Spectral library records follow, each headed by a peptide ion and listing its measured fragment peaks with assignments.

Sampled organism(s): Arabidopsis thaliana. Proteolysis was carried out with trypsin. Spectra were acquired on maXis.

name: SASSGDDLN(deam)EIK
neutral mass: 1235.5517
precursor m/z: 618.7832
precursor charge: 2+
    217.139 ... 140
    219.105 ... 210
    229.116 ... 205
    235.077 ... 131
    244.127 ... 142
    253.090 ... 149
    254.160 ... 193
    258.106 ... 124
    260.195 ... 331 = y(2)
    309.150 ... 103
    332.162 ... 109
    334.146 ... 170
    342.201 ... 226
    346.180 ... 102
    352.165 ... 459
    353.198 ... 125
    362.111 ... 134
    371.203 ... 102
    371.229 ... 211 = y(3)-H2O
    372.153 ... 132 = b(5)-H2O
    375.117 ... 97 = int(SGDD)
    382.206 ... 119
    389.237 ... 280 = y(3)
    399.186 ... 164
    427.209 ... 166
    431.174 ... 153
    445.193 ... 123
    448.190 ... 190
    458.240 ... 166
    459.174 ... 136 = int(DDLN(deam))
    462.148 ... 169
    468.214 ... 146
    469.240 ... 153
    470.185 ... 107
    475.221 ... 243
    476.237 ... 218
    479.202 ... 159
    480.219 ... 102
    488.199 ... 244
    504.269 ... 507 = y(4)
    505.220 ... 222
    511.194 ... 193
    513.287 ... 292
    521.172 ... 128
    521.743 ... 150
    529.206 ... 129
    550.293 ... 127
    553.238 ... 172
    557.222 ... 261
    557.259 ... 113
    559.248 ... 117
    559.278 ... 186
    566.186 ... 104
    575.231 ... 140
    576.308 ... 410
    585.216 ... 100
    585.262 ... 134
    588.214 ... 152
    590.214 ... 133
    590.253 ... 247
    599.264 ... 118
    602.331 ... 163
    615.311 ... 101
    621.844 ... 145
    642.361 ... 132
    645.249 ... 108
    646.353 ... 106
    648.258 ... 119
    655.396 ... 131
    673.312 ... 166
    689.398 ... 255
    703.283 ... 103
    705.298 ... 300
    706.346 ... 142
    721.335 ... 136
    732.273 ... 106
    732.374 ... 521 = y(6)
    740.334 ... 185
    759.310 ... 120
    773.296 ... 123
    776.332 ... 459
    802.298 ... 112
    804.414 ... 254
    841.365 ... 162
    847.411 ... 233 = y(7)
    851.378 ... 113
    863.405 ... 120
    878.486 ... 109
    887.525 ... 132
    888.415 ... 183
    889.416 ... 626
    904.425 ... 1000 = y(8)
    916.473 ... 144
    985.486 ... 100
    991.461 ... 790 = y(9)
    1002.561 ... 382
    1003.513 ... 174
    1003.548 ... 210
    1078.486 ... 983 = y(10)
    1088.483 ... 125
Confidence in the match: 99%

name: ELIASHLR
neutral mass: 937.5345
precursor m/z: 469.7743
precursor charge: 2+
    211.140 ... 45
    213.137 ... 67
    215.139 ... 213 = a(2)
    223.073 ... 75
    225.097 ... 54
    227.175 ... 49
    233.166 ... 75
    239.631 ... 43
    241.624 ... 43
    243.132 ... 104 = b(2)
    246.098 ... 48
    246.185 ... 55
    247.145 ... 72
    251.148 ... 112
    256.652 ... 77 = y(4)++
    260.084 ... 21
    260.197 ... 201
    261.154 ... 103
    271.178 ... 84 = y(2)-NH3
    273.116 ... 40
    285.157 ... 51
    288.206 ... 72 = y(2)
    289.200 ... 37
    296.135 ... 177 = int(ASH)
    298.163 ... 29
    308.162 ... 99
    310.112 ... 54
    310.215 ... 35
    311.170 ... 69
    313.149 ... 51
    316.160 ... 29
    326.170 ... 80 = b(6)++
    327.198 ... 47
    327.638 ... 33
    337.198 ... 71
    338.183 ... 67 = int(SHL)
    340.213 ... 48
    342.131 ... 60
    342.207 ... 18
    343.159 ... 28
    345.206 ... 52
    354.216 ... 54
    355.197 ... 39
    356.172 ... 45
    357.249 ... 292
    358.147 ... 52
    359.229 ... 46
    365.190 ... 64
    372.224 ... 34
    373.259 ... 45
    375.201 ... 57
    379.159 ... 48
    381.223 ... 117
    384.219 ... 56
    386.246 ... 25
    387.203 ... 121
    391.205 ... 67
    396.227 ... 45
    405.207 ... 30
    407.264 ... 65
    408.235 ... 93 = y(3)-NH3
    409.216 ... 90
    419.217 ... 56
    425.261 ... 294 = y(3)
    426.172 ... 44
    427.235 ... 59
    436.219 ... 19
    440.208 ... 49
    448.248 ... 47
    454.271 ... 53
    455.244 ... 29
    458.234 ... 18
    461.243 ... 21
    472.278 ... 133
    494.305 ... 63
    495.266 ... 129 = y(4)-NH3
    505.292 ... 18
    507.209 ... 24
    512.296 ... 259 = y(4)
    513.236 ... 36
    531.328 ... 42
    546.301 ... 26
    548.292 ... 56
    565.322 ... 61 = y(5)-H2O
    566.303 ... 94 = y(5)-NH3
    583.331 ... 1000 = y(5)
    602.359 ... 118
    606.237 ... 19
    620.247 ... 13
    643.343 ... 39
    643.370 ... 33
    691.416 ... 136
    696.416 ... 360 = y(6)
Confidence in the match: 98%

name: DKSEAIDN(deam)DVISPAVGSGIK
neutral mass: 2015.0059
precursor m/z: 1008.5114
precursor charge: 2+
    401.200 ... 43 = int(SEAI)
    407.172 ... 30
    460.204 ... 64 = b(4)
    461.270 ... 268 = y(5)
    513.233 ... 33 = b(5)-H2O
    514.212 ... 35 = b(5)-NH3
    531.242 ... 219 = b(5)
    560.339 ... 103 = y(6)
    616.333 ... 80 = a(6)
    626.311 ... 65 = b(6)-H2O
    644.325 ... 537 = b(6)
    728.431 ... 378 = y(8)
    751.344 ... 38
    759.351 ... 574 = b(7)
    777.365 ... 59
    778.912 ... 46 = y(16)++
    815.462 ... 487 = y(9)
    874.378 ... 420 = b(8)
    928.543 ... 147 = y(10)
    950.991 ... 53 = y(19)++
    989.404 ... 239 = b(9)
    989.460 ... 57
    999.505 ... 516 = parent-H2O++
    1005.559 ... 1000
    1012.010 ... 34
    1012.411 ... 68
    1027.616 ... 226 = y(11)
    1071.488 ... 29
    1088.473 ... 148 = b(10)
    1142.641 ... 559 = y(12)
    1144.676 ... 37
    1201.560 ... 275 = b(11)
    1257.671 ... 369 = y(13)
    1288.584 ... 85 = b(12)
    1289.600 ... 133
    1372.693 ... 257 = y(14)
    1485.769 ... 146 = y(15)
    1485.807 ... 28
    1555.748 ... 126 = b(15)
    1556.817 ... 145 = y(16)
    1557.758 ... 54
    1772.896 ... 61 = y(18)
Confidence in the match: 99%